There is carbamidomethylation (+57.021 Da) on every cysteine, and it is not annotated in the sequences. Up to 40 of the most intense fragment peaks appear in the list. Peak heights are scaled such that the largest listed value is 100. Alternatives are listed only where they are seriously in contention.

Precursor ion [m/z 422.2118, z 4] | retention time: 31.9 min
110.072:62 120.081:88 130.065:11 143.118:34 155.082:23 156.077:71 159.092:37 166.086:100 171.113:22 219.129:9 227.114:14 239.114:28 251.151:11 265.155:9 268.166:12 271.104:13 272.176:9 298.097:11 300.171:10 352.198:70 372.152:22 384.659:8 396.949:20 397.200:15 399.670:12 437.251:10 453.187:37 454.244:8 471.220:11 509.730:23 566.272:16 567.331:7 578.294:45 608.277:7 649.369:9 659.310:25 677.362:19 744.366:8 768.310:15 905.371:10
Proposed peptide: TPGIWLLHCHVTDH
Conf.: 0.99
Alternative assignments: none close
Molecular formula: C76H112N22O20S
Monoisotopic mass: 1684.8144 Da
Intensity explained: 46%
Bond coverage: 12 of 13
Source protein: Ceruloplasmin (CP, P00450)
Organism: Homo sapiens
Observed mass: 1684.818 Da
Ions assigned: 110.072 imm. H | 156.077 y1 | 159.092 imm. W | 171.113 a2 | 268.166 PGI internal | 271.104 y2 | 372.152 y3 | 384.659 y6++ | 396.949 y13++++ | 397.200 y13++++ 13C | 453.187 y7++ | 454.244 PGIW internal | 471.220 y4 | 509.730 y8++ | 566.272 y9++ | 567.331 PGIWL internal | 608.277 y5 | 659.310 y10++ | 744.366 y12++ | 768.310 y6 | 905.371 y7

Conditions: In terms of species, the sample is from Homo sapiens. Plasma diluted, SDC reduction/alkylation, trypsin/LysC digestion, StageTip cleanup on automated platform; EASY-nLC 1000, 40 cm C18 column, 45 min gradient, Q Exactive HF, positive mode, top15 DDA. The sample: material: blood plasma. These are HCD spectra.